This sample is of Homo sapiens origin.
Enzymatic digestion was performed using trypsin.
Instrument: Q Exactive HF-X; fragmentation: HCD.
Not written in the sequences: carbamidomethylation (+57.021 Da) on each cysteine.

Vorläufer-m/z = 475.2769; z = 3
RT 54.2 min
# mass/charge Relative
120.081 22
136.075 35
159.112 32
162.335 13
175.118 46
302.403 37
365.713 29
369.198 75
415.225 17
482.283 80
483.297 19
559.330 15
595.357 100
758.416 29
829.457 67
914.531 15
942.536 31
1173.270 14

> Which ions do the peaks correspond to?
136.075: imm Y, 175.118: y1+, 369.198: y3+, 415.225: b7++, 482.283: y4+, 595.357: b5+, 758.416: b6+, 829.457: b7+, 942.536: b8+

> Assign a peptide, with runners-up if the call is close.
1. LLRPDYALLGHR 0.99

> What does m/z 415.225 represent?
The ion b7++ gives the peak at m/z 415.225; it corresponds to the first 7 residues (LLRPDYA), charge 2+.

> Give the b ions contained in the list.
b5, b6, b7 and b8.